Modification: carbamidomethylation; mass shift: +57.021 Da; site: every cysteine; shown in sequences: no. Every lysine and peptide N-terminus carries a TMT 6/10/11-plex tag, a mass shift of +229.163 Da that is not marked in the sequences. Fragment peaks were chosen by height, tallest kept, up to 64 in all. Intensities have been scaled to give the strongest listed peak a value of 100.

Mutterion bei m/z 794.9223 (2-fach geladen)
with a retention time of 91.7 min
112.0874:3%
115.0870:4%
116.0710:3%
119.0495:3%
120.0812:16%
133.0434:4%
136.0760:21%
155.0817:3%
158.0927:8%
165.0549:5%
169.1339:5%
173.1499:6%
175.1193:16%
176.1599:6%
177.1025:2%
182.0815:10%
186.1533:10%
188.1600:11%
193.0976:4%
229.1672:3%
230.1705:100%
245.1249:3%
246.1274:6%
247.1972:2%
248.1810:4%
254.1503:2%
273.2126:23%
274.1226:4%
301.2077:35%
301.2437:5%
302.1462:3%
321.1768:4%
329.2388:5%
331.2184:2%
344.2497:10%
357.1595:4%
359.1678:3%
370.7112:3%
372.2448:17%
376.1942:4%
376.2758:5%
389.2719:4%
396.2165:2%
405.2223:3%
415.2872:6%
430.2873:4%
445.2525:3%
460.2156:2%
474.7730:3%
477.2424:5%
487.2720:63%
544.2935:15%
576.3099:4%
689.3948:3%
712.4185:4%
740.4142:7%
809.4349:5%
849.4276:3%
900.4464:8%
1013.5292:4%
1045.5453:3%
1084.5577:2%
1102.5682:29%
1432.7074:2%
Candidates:
  AADGPVCIVTGGSR | very high, 99%
Elemental formula: C63[13C]4H114N19[15N]O22S; Source protein: 3-oxoacyl-[acyl-carrier-protein] reductase (EMIHUDRAFT_438770, R1CUW5); Residues: 40-53; Neutral mass: 1587.830 Da; Peptide ends: one end was not made by the enzyme; Residues whose order the peaks leave open: P5-V6, G11-S13
Explained peaks: 175.1193: y1+ +R, 376.1942: y4+ +GGS, 477.2424: y5+ +T, 576.3099: y6+ +V, 689.3948: y7+ +I, 849.4276: y8+ +C, 1045.5453: y10+ +PV, 1102.5682: y11+ +G, 301.2077: b1+ +A, 372.2448: b2+ +A, 487.2720: b3+ +D, 544.2935: b4+ +G, 740.4142: b6+ +PV, 900.4464: b7+ +C, 1013.5292: b8+ +I, 158.0927: y1-NH3+, 245.1249: y2-NH3+, 302.1462: y3-NH3+, 359.1678: y4-NH3+, 460.2156: y5-NH3+, 1084.5577: y11-H2O+, 273.2126: a1+, 344.2497: a2+, 712.4185: a6+, 155.0817: internal GP, 246.1274: internal CI-CO, 254.1503: internal GPV, 274.1226: internal CI, 357.1595: internal PVC, 112.0874: R-NH3 immonium, 133.0434: C(cam) immonium, 230.1705: intact tag

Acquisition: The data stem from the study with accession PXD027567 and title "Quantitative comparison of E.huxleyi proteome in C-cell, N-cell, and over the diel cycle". The sample was prepared from Emiliania huxleyi. Proteins were proteolysed with trypsin. Instrument: Q Exactive HF (fragmentation by HCD).